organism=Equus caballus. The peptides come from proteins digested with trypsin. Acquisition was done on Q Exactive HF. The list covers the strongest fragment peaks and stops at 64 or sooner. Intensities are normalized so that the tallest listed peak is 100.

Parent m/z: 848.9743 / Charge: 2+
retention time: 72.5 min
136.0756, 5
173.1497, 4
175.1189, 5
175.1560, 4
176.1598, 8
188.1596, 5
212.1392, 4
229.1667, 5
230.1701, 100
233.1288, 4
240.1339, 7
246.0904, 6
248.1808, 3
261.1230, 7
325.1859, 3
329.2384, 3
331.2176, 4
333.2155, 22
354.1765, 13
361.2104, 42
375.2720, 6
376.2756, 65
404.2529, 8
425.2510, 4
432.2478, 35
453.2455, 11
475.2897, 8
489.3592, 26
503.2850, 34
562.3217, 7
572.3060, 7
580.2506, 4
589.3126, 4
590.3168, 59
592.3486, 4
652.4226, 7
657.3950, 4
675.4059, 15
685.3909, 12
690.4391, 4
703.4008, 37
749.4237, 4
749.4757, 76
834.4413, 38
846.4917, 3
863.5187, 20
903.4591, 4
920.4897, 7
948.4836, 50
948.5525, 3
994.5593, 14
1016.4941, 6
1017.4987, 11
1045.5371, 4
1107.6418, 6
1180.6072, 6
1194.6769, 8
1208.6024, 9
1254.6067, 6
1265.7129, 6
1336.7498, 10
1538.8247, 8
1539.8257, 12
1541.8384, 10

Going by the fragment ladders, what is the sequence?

The neutral mass calculated from the precursor m/z 848.9743 and charge 2+ is 1695.934 Da.

y series, C-terminal end first, starting from the mass of water plus a proton (19.018):
y1 376.2756: +357.2578 = K(+229.16)
y2 489.3592: +113.0836 = L/I
y3 652.4226: +163.0634 = Y
y4 749.4757: +97.0531 = P
y5 863.5187: +114.0430 = N
y6 994.5593: +131.0406 = M
y7 1107.6418: +113.0825 = L/I
y8 1194.6769: +87.0351 = S
y9 1265.7129: +71.0360 = A
y10 1336.7498: +71.0369 = A
What is left from the last y ion to MH+: 360.19 = M with the terminal +229.16

b ions, from the N-terminus, starting at a proton (1.007):
b1 361.2104: +360.2031 = M with the terminal +229.16
b2 432.2478: +71.0374 = A
b3 503.2850: +71.0372 = A
b4 590.3168: +87.0318 = S
b5 703.4008: +113.0840 = L/I
b6 834.4413: +131.0405 = M
b7 948.4836: +114.0423 = N
b8 1045.5371: +97.0535 = P
b9 1208.6024: +163.0653 = Y
Spacing between the final b ion and MH+ minus water: 470.33 = possibly K(+229.16) + L/I (order not shown)

We match the spectrum to (+229.16)-MAASIMNPYIK(+229.16), calculated mass 1695.946 Da. The mass differences alone cannot distinguish L from I.

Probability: 99%
Labelled peaks: 376.2756 y1, 489.3592 y2, 652.4226 y3, 749.4757 y4, 863.5187 y5, 994.5593 y6, 1107.6418 y7, 1194.6769 y8, 1265.7129 y9, 1336.7498 y10, 361.2104 b1, 432.2478 b2, 503.2850 b3, 590.3168 b4, 703.4008 b5, 834.4413 b6, 948.4836 b7, 1045.5371 b8, 1208.6024 b9, 846.4917 y5-NH3, 572.3060 b4-H2O, 685.3909 b5-H2O, 333.2155 a1, 404.2529 a2, 475.2897 a3, 562.3217 a4, 675.4059 a5, 920.4897 a7, 1180.6072 a9, 233.1288 internal PY-CO, 246.0904 internal MN, 261.1230 internal PY, 136.0756 immonium Y, 230.1701 whole tag